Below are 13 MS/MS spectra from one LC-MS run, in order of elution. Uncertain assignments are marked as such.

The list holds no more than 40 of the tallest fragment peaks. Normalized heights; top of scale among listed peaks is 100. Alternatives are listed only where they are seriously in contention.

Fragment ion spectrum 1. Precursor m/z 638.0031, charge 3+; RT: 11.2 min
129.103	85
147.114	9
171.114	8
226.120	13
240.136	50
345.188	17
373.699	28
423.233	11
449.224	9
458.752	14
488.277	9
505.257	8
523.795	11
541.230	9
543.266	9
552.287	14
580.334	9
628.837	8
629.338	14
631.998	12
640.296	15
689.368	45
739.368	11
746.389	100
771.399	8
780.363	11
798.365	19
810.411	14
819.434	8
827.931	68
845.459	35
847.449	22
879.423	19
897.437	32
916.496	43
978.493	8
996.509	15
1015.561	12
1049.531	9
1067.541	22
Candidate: EKPQEGEVVAVGPGKMEK
Chance of being right: 0.90
Labelled peaks: 147.114: y1 +K; 689.368: y6; 345.188: y6²⁺; 746.389: y7 +G; 373.699: y7²⁺; 845.459: y8 +V; 423.233: y8²⁺; 916.496: y9 +A; 458.752: y9²⁺; 1015.561: y10 +V; 827.931: y16²⁺; 552.287: y16³⁺; 798.365: b7; 897.437: b8 +V; 449.224: b8²⁺; 996.509: b9 +V; 1067.541: b10 +A; 129.103: y1-H2O; 240.136: b2-H2O; 780.363: b7-H2O; 879.423: b8-H2O; 978.493: b9-H2O; 1049.531: b10-H2O; 810.411: b16-NH3²⁺; 631.998: p-H2O³⁺; 171.114: int(VA); 226.120: int(PQ); 541.230: int(PQEGE); 543.266: int(PGKME); 640.296: int(PQEGEV)

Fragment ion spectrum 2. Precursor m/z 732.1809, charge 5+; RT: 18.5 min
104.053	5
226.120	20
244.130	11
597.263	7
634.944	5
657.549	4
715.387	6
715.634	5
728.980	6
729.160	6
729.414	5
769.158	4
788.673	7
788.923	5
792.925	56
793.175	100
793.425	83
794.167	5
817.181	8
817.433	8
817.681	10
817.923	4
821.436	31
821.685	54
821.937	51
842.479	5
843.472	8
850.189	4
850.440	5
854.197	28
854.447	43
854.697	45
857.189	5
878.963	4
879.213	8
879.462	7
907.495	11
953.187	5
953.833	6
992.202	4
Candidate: GSVMNPVDHPHGGGEGRNPIGRNPVTPWGKPALGAK
Chance of being right: 0.60
Labelled peaks: 729.414: y21³⁺; 907.495: y27³⁺; 953.187: y28³⁺ +H; 244.130: b3 +GSV; 226.120: b3-H2O; 104.053: M immonium

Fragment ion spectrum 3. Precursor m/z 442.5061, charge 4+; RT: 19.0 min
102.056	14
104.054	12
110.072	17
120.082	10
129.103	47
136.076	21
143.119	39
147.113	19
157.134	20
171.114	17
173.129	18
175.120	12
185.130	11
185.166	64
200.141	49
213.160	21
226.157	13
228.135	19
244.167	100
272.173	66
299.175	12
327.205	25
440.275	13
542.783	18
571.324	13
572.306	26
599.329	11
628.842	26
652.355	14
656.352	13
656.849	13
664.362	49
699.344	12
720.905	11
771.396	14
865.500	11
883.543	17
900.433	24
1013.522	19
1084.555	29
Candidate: LVNIAIEAYKHRDPK
Chance of being right: 0.99
Labelled peaks: 147.113: y1 +K; 244.167: y2 +P; 652.355: y5 +HRD; 572.306: y9²⁺; 628.842: y10²⁺ +I; 664.362: y11²⁺ +A; 720.905: y12²⁺ +I; 213.160: b2 +LV; 327.205: b3 +N; 129.103: y1-H2O; 226.157: y2-H2O; 185.166: a2; 157.134: int(IA-CO); 185.130: int(IA); 200.141: int(NI-CO); 228.135: int(NI); 299.175: int(NIA); 102.056: E immonium; 110.072: H immonium; 136.076: Y immonium

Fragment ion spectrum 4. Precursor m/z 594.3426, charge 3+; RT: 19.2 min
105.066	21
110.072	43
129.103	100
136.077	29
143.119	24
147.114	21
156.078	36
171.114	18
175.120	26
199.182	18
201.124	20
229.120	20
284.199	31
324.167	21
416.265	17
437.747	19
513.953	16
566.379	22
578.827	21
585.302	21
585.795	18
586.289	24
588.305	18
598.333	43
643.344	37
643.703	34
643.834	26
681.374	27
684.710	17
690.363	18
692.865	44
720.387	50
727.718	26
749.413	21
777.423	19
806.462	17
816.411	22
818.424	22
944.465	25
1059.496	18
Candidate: AVILVGKGNNGGDGLAVAR
Chance of being right: 0.90
Labelled peaks: 175.120: y1 +R; 416.265: y4 +AVA; 643.344: y14²⁺; 692.865: y15²⁺ +V; 749.413: y16²⁺ +L; 171.114: b2 +AV; 284.199: b3 +I; 598.333: b13²⁺; 143.119: a2

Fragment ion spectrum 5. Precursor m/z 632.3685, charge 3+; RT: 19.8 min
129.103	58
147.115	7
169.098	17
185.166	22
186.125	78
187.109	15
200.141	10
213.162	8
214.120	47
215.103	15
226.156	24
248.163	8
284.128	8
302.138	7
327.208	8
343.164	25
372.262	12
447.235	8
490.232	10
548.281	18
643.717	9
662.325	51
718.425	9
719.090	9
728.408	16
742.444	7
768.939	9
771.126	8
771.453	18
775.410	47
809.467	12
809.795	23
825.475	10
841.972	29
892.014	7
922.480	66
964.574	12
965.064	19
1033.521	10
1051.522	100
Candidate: LVNIAIEAYKHRDPKK
Chance of being right: 0.90
Labelled peaks: 147.115: y1 +K; 372.262: y3 +PK; 728.408: y12²⁺; 841.972: y14²⁺ +NI; 213.162: b2 +LV; 327.208: b3 +N; 129.103: y1-H2O; 185.166: a2
Probable second peptide in the scan: NVEFLNTSNAR (2+, m/z 632.82): 214.120: b2; 343.164: b3; 447.235: y4; 490.232: b4; 548.281: y5; 662.325: y6; 775.410: y7; 922.480: y8; 1051.522: y9

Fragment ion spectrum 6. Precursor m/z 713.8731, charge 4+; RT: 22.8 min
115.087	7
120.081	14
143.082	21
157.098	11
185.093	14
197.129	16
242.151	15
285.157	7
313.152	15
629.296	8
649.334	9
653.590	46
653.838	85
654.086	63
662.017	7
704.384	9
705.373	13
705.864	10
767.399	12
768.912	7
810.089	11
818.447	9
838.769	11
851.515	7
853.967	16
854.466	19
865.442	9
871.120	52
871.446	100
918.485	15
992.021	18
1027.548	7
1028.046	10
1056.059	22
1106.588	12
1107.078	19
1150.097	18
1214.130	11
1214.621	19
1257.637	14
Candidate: AAVPSGASTGAFEAVELRDGDKSRYLGK
Chance of being right: 0.99
Labelled peaks: 851.515: y7; 704.384: y12²⁺; 768.912: y13²⁺ +E; 818.447: y14²⁺ +V; 853.967: y15²⁺ +A; 918.485: y16²⁺ +E; 992.021: y17²⁺ +F; 1027.548: y18²⁺ +A; 1056.059: y19²⁺ +G; 1106.588: y20²⁺ +T; 1150.097: y21²⁺ +S; 1214.130: y23²⁺ +GA; 1257.637: y24²⁺ +S; 838.769: y24³⁺; 871.120: y25³⁺ +P; 653.590: y25⁴⁺; 143.082: b2 +AA; 242.151: b3 +V; 115.087: a2; 313.152: int(PSGA); 120.081: F immonium; 653.838: y25⁴⁺ M+1; 654.086: y25⁴⁺ M+2; 854.466: y15²⁺ M+1; 1028.046: y18²⁺ M+1

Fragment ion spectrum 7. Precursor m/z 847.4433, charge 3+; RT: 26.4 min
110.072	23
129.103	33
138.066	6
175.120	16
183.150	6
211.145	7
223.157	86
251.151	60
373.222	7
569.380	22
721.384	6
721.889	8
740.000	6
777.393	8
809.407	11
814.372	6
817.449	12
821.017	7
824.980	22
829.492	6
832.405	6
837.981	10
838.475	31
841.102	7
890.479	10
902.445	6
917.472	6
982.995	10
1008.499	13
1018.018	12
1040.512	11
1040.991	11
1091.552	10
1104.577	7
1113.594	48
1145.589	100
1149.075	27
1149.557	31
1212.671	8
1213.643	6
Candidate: HIPIYLTEDM[Oxidation]VGHKLGEFAPTR
Chance of being right: 0.90
Labelled peaks: 175.120: y1 +R; 373.222: y3 +PT; 777.393: y7; 890.479: y8 +L; 902.445: y16²⁺; 1040.512: y18²⁺ +YL; 1145.589: y20²⁺ +PI; 251.151: b2 +HI; 1113.594: y20-CH4SO²⁺; 223.157: a2; 183.150: int(IP-CO); 211.145: int(IP); 110.072: H immonium

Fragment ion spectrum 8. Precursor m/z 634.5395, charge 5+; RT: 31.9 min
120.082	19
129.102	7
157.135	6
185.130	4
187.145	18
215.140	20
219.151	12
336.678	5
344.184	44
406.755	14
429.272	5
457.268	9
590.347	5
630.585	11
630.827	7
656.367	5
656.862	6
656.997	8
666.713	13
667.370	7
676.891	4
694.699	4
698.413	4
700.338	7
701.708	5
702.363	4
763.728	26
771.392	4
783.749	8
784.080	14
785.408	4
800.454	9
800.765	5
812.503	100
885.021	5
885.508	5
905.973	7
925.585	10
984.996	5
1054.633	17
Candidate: TFHTGGVAGDDITQGLPRVEELFEARKPK
Chance of being right: 0.60
Labelled peaks: 885.021: y15²⁺; 590.347: y15³⁺; 666.713: y17³⁺ +TQ; 700.338: b7; 771.392: b8 +A; 129.102: y1-H2O; 120.082: F immonium
Probable second peptide in the scan: TLEIPAIVGTVR (2+, m/z 634.89): 215.140: b2; 344.184: b3; 457.268: b4; 812.503: y8; 1054.633: y10

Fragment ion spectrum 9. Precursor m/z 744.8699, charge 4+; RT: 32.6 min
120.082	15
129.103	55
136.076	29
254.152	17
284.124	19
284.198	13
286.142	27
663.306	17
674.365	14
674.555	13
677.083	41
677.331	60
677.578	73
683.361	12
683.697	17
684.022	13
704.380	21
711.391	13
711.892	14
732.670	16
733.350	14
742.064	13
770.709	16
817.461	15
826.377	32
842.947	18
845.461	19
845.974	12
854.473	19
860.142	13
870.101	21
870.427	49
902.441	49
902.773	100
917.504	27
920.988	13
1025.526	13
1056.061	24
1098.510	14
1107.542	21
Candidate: ASLPGEILPAREFYDYEAKYQDSASR
Chance of being right: 0.60
Labelled peaks: 663.306: y6; 826.377: y7 +Y; 1025.526: y9 +AK; 1098.510: y18²⁺; 732.670: y18³⁺; 870.101: y22³⁺; 902.441: y23³⁺ +P; 677.083: y23⁴⁺; 254.152: b3-H2O; 120.082: F immonium; 136.076: Y immonium; 677.331: y23⁴⁺ M+1; 677.578: y23⁴⁺ M+2; 902.773: y23³⁺ M+1

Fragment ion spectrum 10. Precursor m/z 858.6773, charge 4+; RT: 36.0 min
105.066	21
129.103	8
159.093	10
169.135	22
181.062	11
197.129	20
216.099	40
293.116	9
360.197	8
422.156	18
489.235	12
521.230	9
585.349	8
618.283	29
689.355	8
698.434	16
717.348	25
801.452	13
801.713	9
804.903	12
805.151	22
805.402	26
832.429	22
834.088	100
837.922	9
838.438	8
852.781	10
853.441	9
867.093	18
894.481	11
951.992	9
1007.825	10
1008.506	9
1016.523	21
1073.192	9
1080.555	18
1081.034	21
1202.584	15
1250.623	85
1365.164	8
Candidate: SQPVYEEVPGWQEDLSEVRNFEDLPKNAR
Chance of being right: 0.90
Labelled peaks: 360.197: y3 +NAR; 585.349: y5 +PK; 698.434: y6 +L; 837.922: y14²⁺; 894.481: y15²⁺ +L; 951.992: y16²⁺ +D; 1016.523: y17²⁺ +E; 1080.555: y18²⁺ +Q; 801.713: y20³⁺ +GW; 1250.623: y21²⁺ +P; 834.088: y21³⁺; 867.093: y22³⁺ +V; 804.903: y27⁴⁺; 216.099: b2 +SQ; 169.135: int(PV-CO); 197.129: int(PV); 293.116: int(YE); 422.156: int(YEE); 489.235: int(PVYE); 521.230: int(VYEE); 618.283: int(PVYEE); 717.348: int(PVYEEV); 159.093: W immonium; 805.151: y27⁴⁺ M+1; 805.402: y27⁴⁺ M+2

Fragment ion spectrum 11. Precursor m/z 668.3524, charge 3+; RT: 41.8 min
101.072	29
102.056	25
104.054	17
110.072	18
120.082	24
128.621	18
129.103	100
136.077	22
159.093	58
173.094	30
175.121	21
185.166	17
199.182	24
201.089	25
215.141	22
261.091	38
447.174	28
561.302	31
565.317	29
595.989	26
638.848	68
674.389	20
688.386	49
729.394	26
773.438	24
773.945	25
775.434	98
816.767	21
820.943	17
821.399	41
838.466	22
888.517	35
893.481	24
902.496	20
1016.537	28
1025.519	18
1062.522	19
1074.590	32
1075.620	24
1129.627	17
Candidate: AEQEGIVFLDEIDKIAGR
Chance of being right: 0.90
Labelled peaks: 175.121: y1 +R; 1016.537: y9; 1129.627: y10 +L; 565.317: y10²⁺; 638.848: y11²⁺ +F; 688.386: y12²⁺ +V; 773.438: y14²⁺ +GI; 201.089: b2 +AE; 893.481: y16-NH3²⁺; 173.094: a2; 101.072: Q immonium; 102.056: E immonium; 120.082: F immonium; 773.945: y14²⁺ M+1
Probable second peptide in the scan: MEWITLTIDGR (2+, m/z 667.85): 261.091: b2; 447.174: b3; 561.302: y5; 674.389: y6; 775.434: y7; 888.517: y8

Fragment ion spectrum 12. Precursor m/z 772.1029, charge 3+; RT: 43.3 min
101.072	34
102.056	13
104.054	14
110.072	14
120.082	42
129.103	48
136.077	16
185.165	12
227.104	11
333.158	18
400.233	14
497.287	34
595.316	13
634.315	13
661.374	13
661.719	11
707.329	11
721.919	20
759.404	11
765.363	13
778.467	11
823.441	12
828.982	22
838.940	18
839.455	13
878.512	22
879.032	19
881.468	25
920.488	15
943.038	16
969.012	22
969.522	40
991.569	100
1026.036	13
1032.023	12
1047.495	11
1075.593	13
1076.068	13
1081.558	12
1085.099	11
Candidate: FGQPEVTLGLLAGFGGTQRLPR
Chance of being right: 0.90
Labelled peaks: 721.919: y14²⁺; 778.467: y15²⁺ +L; 828.982: y16²⁺ +T; 878.512: y17²⁺ +V; 943.038: y18²⁺ +E; 991.569: y19²⁺ +P; 333.158: b3 +FGQ; 1075.593: y21-NH3²⁺; 101.072: Q immonium; 102.056: E immonium; 120.082: F immonium

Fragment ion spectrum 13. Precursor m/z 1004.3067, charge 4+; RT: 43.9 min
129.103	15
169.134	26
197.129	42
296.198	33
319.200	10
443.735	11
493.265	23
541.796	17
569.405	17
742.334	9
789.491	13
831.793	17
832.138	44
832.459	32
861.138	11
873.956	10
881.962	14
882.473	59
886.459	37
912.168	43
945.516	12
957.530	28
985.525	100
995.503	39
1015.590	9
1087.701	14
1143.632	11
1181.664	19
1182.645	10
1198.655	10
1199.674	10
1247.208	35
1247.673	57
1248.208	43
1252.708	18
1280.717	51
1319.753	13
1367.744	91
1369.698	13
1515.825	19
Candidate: ARQSMIAAGVPVVPGSPGPVDDLAQAEEIAGKIGYPVLIK
Chance of being right: 0.90
Labelled peaks: 569.405: y5; 789.491: y7 +GY; 1087.701: y10 +GKI; 1198.655: y23²⁺; 1247.208: y24²⁺ +P; 831.793: y24³⁺; 1367.744: y27²⁺ +PGS; 912.168: y27³⁺; 886.459: b9; 443.735: b9²⁺; 985.525: b10 +V; 493.265: b10²⁺; 541.796: b11²⁺ +P; 1181.664: b12 +V; 1280.717: b13 +V; 129.103: y1-H2O; 957.530: a10; 169.134: int(VP-CO); 197.129: int(VP); 296.198: int(VPV)

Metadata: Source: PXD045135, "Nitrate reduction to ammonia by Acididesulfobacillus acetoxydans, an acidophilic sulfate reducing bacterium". Origin (species): Acididesulfobacillus acetoxydans. Sample conditions: strain: DSM 29876; material: cells; medium: anoxic basal medium with glycerol and yeast extract; time: mid-exponential phase; treatment: sulfate as electron acceptor (20 mM sulfate). Proteins were proteolysed with trypsin. MS2 spectra: HCD, acquired on Orbitrap Exploris 480.